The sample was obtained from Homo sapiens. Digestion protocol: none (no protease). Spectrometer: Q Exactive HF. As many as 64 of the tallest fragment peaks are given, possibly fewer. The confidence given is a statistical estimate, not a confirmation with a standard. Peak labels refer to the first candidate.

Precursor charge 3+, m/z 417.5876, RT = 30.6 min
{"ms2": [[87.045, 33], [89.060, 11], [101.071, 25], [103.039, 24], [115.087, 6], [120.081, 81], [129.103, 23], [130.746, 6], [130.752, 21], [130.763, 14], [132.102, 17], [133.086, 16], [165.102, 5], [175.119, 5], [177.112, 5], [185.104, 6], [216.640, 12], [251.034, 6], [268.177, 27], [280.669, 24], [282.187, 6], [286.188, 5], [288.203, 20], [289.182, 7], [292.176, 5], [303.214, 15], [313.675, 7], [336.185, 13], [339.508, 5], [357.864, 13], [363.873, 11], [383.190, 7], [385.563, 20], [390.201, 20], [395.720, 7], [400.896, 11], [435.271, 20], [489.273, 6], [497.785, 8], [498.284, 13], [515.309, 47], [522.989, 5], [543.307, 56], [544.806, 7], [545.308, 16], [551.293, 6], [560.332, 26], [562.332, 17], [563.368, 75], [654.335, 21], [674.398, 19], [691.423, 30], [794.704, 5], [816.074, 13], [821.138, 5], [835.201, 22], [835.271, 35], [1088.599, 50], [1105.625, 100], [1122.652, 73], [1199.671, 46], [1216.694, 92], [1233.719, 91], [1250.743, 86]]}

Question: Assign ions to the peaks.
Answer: y2 at 303.214 | y4 at 563.368 | y4(2+) at 282.187 | y5 at 691.423 | y8 at 1122.652 | b3(2+) at 216.640 | b4 at 560.332 | b4(2+) at 280.669 | y1-18 at 129.103 | y2-17 at 286.188 | y5-17 at 674.398 | y8-17 at 1105.625 | b2-17 at 268.177 | b4-17 at 543.307 | b5-17(2+) at 336.185 | p at 1250.743 | imm. Q at 101.071 | imm. F at 120.081

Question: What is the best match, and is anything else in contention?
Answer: KRFQQFIRK
Probability: 0.99

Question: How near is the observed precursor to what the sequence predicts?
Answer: A theoretical m/z of 417.5875 puts the error at +0.2 ppm.